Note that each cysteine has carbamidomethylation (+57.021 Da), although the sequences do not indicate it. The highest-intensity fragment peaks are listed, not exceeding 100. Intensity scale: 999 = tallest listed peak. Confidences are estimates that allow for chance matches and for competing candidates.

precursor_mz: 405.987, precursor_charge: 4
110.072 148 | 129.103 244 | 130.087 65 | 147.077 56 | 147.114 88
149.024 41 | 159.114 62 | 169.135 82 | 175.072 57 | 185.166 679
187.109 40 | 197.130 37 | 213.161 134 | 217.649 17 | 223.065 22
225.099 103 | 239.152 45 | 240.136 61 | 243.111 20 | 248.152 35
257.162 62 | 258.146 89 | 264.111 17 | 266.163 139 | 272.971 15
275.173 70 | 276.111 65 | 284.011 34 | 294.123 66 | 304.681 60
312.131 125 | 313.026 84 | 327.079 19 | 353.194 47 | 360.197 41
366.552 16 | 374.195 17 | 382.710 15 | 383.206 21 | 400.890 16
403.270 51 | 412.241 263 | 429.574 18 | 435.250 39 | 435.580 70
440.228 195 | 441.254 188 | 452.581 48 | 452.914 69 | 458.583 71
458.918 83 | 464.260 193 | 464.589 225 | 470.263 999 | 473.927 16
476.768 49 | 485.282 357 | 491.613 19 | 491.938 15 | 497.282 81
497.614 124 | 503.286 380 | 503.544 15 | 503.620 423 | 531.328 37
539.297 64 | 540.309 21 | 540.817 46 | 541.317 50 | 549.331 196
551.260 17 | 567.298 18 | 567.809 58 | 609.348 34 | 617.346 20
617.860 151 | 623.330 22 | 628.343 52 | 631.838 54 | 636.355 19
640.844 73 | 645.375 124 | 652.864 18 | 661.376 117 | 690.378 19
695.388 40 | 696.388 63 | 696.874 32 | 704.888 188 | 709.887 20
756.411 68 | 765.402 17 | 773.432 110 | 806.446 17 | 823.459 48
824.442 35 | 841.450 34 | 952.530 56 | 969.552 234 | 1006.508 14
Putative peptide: LVSSHKPVQNQKQK, probability 99%
Source protein: Aurora kinase A (AURKA, O14965)
Protein positions: 64-77
Taxon: Homo sapiens
Observed mass: 1619.919 Da
Peak annotations: y(12)+++ = 470.263, a(2) = 185.166, y(13)+++ M+1 = 503.620, y(13)+++ = 503.286, y(8)++ = 485.282, y(10)+++ = 412.241, y(1)-H2O = 129.103, y(8) = 969.552, y(9)++ = 549.331, SSHK internal = 440.228, y(11)+++ = 441.254, y(12)++ = 704.888, y(10)++ = 617.860, imm(H) = 110.072, HK internal = 266.163, b(2) = 213.161, SSH internal = 312.131, y(5) = 645.375, y(11)++ = 661.376, y(6) = 773.432, SH internal = 225.099, y(2)-NH3 = 258.146, y(1) = 147.114, PV-CO internal = 169.135, y(2) = 275.173, y(6)-NH3 = 756.411, SSH-H2O internal = 294.123, y(1)-NH3 = 130.087, y(2)-H2O = 257.162, VS-CO internal = 159.114, SS internal = 175.072, y(8)-NH3 = 952.530, SS-CO internal = 147.077, y(5)-NH3 = 628.343, y(3) = 403.270, y(9)-NH3++ M+1 = 541.317, y(8)-NH3++ = 476.768, SHK internal = 353.194, y(9)-NH3++ = 540.817, VS internal = 187.109, PVQNQK internal = 695.388, y(4) = 531.328, PV internal = 197.130, y(10)-NH3++ = 609.348, QN internal = 243.111, y(11)-NH3++ = 652.864, y(9)+++ = 366.552

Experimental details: Organism of origin: Homo sapiens. Protein cleavage by trypsin. Peptide fragmentation: HCD.